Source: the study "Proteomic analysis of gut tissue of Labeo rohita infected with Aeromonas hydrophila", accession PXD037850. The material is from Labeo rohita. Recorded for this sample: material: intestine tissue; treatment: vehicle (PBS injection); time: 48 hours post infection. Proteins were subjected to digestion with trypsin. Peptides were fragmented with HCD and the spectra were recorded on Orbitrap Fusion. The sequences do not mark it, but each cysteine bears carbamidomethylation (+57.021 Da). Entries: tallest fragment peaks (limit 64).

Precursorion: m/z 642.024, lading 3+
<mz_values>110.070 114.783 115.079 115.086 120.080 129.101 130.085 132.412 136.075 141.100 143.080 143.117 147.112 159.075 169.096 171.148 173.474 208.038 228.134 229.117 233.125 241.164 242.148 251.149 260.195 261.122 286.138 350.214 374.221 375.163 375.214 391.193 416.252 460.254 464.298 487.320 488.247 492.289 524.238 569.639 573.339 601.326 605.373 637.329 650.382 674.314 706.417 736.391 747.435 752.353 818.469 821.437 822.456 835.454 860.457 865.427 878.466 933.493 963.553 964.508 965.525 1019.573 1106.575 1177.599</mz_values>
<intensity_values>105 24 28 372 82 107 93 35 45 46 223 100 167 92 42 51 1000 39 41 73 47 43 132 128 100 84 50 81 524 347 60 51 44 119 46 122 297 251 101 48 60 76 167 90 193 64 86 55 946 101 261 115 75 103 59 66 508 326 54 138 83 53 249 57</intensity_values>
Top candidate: [+43.0058]-VVIHLTDGLDAPYNILK, 90%
Mods: carbamylation on the N-terminus | Formula: C88H142N22O26 | Explained intensity: 69% | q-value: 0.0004
Matched peaks: {"y6": 747.435, "y6 2+": 374.221, "b8": 878.466, "a1": 115.086, "internal PYN": 375.163, "y8": 933.493, "internal PYNI": 488.247, "y7": 818.469, "b4": 492.289, "b10": 1106.575, "b1": 143.080, "y5": 650.382, "y1": 147.112, "b5": 605.373, "b2": 242.148, "internal IH": 251.149, "y4": 487.320, "b7": 821.437, "y1-H2O": 129.101, "imm. H": 110.070, "y2": 260.195, "y1-NH3": 130.085, "b6": 706.417, "internal PY": 261.122, "internal VIH": 350.214, "internal PYNIL": 601.326, "internal LD": 229.117, "b8-H2O": 860.457, "internal YNI": 391.193, "internal DGL": 286.138, "internal PY-CO": 233.125, "internal AP-CO": 141.100, "imm. Y": 136.075, "internal AP": 169.096, "internal NI": 228.134}